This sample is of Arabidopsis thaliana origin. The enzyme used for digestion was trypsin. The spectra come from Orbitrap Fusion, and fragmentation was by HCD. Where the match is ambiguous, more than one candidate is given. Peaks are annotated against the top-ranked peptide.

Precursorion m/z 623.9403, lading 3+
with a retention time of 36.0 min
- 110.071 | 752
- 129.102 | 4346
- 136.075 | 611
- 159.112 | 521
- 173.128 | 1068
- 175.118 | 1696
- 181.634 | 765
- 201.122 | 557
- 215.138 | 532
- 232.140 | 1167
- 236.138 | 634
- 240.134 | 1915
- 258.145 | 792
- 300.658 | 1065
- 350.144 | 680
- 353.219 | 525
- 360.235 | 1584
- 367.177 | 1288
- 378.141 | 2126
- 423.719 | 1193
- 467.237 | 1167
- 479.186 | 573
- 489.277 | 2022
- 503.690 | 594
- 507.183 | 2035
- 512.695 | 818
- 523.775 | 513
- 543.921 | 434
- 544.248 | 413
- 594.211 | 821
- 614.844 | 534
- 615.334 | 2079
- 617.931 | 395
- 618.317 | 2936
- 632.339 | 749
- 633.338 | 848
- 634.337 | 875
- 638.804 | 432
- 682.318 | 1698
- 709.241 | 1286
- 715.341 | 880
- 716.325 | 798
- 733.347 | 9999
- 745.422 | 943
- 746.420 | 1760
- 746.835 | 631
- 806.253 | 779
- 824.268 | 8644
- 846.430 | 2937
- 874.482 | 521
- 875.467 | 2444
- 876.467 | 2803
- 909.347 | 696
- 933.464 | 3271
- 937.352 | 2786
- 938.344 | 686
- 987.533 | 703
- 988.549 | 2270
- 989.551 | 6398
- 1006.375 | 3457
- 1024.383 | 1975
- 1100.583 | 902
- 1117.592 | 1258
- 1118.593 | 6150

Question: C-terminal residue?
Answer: Arginine, i.e. R.

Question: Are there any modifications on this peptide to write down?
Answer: Yes. The peptide carries the following: cyclisation to pyroglutamate on the N-terminus.

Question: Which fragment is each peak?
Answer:
110.07	immonium H
173.13	int(LS-CO)
175.12	y1
201.12	int(LS)
232.14	y2
236.14	y4-H2O^2+
240.13	int(EK-H2O)
258.15	int(EK)
300.66	y5-H2O^2+
350.14	a3
360.24	y3
367.18	y6^2+
378.14	b3
423.72	y7^2+
467.24	y8^2+
479.19	a4
489.28	y4
503.69	b9-H2O^2+
507.18	b4
512.70	b9^2+
523.78	y9^2+
594.21	b5
617.93	precursor-H2O^3+
618.32	y5
638.80	y11^2+
682.32	y12^2+
709.24	b6
715.34	y6-H2O
716.33	y6-NH3
733.35	y6
746.84	y13^2+
806.25	b7-H2O
824.27	b7
846.43	y7
933.46	y8
937.35	b8
1006.38	b9-H2O
1024.38	b9

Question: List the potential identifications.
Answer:
  (-17.03)-QEHESDDLSIDEEKGR: firm

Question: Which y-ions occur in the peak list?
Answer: y1, y2, y3, y4, y5, y6, y7, y8, y9, y11, y12 and y13.